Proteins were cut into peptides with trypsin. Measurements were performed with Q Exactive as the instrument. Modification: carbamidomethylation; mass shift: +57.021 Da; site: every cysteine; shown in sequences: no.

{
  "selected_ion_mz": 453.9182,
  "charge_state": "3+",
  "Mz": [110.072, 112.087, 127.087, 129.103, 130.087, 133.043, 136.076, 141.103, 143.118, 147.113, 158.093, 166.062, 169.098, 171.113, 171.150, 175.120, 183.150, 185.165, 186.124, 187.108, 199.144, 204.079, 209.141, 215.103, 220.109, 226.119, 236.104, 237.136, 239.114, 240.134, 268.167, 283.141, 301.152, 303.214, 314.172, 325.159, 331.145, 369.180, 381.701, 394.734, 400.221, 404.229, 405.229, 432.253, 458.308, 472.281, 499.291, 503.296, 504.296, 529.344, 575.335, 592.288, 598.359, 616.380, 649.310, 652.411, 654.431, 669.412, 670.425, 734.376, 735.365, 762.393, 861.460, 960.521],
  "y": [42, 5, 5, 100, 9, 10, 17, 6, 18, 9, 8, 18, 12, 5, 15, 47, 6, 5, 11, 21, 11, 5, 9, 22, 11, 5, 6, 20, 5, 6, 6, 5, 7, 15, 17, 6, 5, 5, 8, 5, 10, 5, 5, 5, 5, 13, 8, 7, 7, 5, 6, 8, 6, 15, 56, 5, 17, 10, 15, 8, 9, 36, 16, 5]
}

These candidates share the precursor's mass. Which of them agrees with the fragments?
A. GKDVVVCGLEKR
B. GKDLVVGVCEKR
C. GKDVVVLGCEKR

Option C: GKDVVVLGCEKR.

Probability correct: 99%
Interpreted peaks:
- 175.120: y1
- 303.214: y2
- 432.253: y3
- 592.288: y4
- 649.310: y5
- 325.159: y5^2
- 762.393: y6
- 381.701: y6^2
- 861.460: y7
- 960.521: y8
- 186.124: b2
- 301.152: b3
- 400.221: b4
- 499.291: b5
- 598.359: b6
- 158.093: y1-NH3
- 169.098: b2-NH3
- 283.141: b3-H2O
- 314.172: int(DVV)
- 331.145: int(LGC)
- 112.087: R-NH3 immonium
- 133.043: C(cam) immonium